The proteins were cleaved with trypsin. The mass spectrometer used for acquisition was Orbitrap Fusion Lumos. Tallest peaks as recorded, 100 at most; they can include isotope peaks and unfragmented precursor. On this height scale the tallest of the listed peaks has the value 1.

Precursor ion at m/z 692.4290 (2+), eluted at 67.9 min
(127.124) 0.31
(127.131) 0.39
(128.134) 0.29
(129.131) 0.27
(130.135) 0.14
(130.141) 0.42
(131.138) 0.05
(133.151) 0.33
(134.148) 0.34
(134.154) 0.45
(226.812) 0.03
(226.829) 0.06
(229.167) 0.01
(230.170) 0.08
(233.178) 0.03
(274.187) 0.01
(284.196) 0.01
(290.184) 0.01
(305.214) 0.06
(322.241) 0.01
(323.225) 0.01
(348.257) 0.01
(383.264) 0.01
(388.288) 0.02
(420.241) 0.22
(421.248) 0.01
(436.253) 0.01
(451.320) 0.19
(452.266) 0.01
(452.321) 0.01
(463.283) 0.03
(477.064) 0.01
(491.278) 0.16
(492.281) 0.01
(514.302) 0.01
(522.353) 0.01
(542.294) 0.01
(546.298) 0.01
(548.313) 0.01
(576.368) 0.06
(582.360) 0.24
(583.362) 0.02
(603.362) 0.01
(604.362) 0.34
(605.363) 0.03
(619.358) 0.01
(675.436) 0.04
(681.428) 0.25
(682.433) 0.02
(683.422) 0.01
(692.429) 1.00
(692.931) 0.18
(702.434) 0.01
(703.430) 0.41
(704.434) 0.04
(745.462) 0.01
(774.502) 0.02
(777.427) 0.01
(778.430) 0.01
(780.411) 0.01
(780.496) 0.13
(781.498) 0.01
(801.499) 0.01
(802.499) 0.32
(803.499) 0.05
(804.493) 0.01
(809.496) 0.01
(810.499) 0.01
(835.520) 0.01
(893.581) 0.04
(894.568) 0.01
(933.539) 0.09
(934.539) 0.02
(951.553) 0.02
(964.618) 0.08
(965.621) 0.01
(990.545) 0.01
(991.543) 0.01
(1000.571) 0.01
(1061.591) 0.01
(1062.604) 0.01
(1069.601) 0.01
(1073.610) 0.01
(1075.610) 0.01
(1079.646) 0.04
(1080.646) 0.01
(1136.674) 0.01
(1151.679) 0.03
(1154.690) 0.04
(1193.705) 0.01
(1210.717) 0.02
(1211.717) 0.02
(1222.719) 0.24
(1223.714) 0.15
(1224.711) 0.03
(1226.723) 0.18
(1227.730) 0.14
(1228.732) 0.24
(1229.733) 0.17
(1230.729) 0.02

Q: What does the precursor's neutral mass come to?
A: 1382.843 Da, from (m/z − 1.00728) × 2.

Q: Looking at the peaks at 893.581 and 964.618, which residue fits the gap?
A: The step is 71.037; alanine (A) has residue mass 71.037 and matches it.

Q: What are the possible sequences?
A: {"(tmtpro)-DALVVMK(tmtpro)": "99%"}

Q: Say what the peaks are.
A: 692.429 (parent++), 134.154 (reporter ion), 130.141 (reporter ion), 703.430 (b4+), 127.131 (reporter ion), 604.362 (b3+), 134.148 (reporter ion), 133.151 (reporter ion), 802.499 (b5+), 127.124 (reporter ion), 128.134 (reporter ion), 129.131 (reporter ion), 681.428 (y3+), 582.360 (y2+), 420.241 (b1+), 451.320 (y1+), 692.931 (parent++ isotope), 491.278 (b2+), 130.135 (reporter ion), 780.496 (y4+), 933.539 (b6+), 964.618 (y6+), 305.214 (cleaved tag), 576.368 (a3+), 803.499 (b5+ isotope), 131.138 (reporter ion), 675.436 (a4+), 893.581 (y5+), 704.434 (b4+ isotope), 605.363 (b3+ isotope), 463.283 (a2+), 774.502 (a5+), 682.433 (y3+ isotope), 934.539 (b6+ isotope), 583.362 (y2+ isotope), 781.498 (y4+ isotope), 492.281 (b2+ isotope), 683.422 (parent-H2O++), 965.621 (y6+ isotope), 383.264 (int(ALVV)), 284.196 (int(ALV)), 452.321 (y1+ isotope), 421.248 (b1+ isotope)

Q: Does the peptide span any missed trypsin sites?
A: Zero.